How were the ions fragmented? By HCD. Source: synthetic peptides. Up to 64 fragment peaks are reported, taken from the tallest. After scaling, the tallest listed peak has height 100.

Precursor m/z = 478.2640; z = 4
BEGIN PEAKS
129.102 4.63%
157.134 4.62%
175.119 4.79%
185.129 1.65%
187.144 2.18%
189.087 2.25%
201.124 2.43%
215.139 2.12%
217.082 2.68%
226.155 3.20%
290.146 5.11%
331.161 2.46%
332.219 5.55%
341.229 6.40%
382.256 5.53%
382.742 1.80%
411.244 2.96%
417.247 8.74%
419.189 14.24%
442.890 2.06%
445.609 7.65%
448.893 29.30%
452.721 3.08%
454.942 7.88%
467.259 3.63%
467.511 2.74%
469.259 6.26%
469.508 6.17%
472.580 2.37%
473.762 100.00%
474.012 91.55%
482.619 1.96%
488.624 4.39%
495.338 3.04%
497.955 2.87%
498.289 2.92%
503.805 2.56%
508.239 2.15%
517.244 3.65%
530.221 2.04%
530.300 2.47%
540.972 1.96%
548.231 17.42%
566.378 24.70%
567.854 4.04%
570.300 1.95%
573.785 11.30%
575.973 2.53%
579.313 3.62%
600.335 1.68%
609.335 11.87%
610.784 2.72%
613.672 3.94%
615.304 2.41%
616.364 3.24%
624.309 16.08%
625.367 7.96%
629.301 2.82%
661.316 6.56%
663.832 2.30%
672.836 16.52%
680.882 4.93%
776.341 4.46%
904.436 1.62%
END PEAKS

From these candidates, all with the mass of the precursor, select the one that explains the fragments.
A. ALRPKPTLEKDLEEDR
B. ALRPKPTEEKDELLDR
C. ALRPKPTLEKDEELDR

Answer: A

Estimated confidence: near certain
Explained peaks: y1 = 175.119 | y2 = 290.146 | y3 = 419.189 | y4 = 548.231 | y5 = 661.316 | y5(2+) = 331.161 | y6 = 776.341 | y7 = 904.436 | y7(2+) = 452.721 | y8(2+) = 517.244 | y9(2+) = 573.785 | y10(2+) = 624.309 | y11(2+) = 672.836 | y11(3+) = 448.893 | y14(3+) = 575.973 | y15(3+) = 613.672 | b2 = 185.129 | b3 = 341.229 | b5 = 566.378 | b6(2+) = 332.219 | b7(2+) = 382.742 | b9(2+) = 503.805 | b10(2+) = 567.854 | b11(2+) = 625.367 | b11(3+) = 417.247 | b12(3+) = 454.942 | b13(3+) = 497.955 | b14(3+) = 540.972 | b15(3+) = 579.313 | y4-H2O = 530.221 | y8-H2O(2+) = 508.239 | y10-H2O(2+) = 615.304 | y11-H2O(2+) = 663.832 | b11-H2O(2+) = 616.364 | a2 = 157.134 | precursor-H2O(4+) = 473.762 | precursor-NH3(4+) = 474.012 | int(TL-CO) = 187.144 | int(TL) = 215.139 | int(PK) = 226.155 | int(RPK) = 382.256 | int(LRPK) = 495.338 | b13(3+) M+1 = 498.289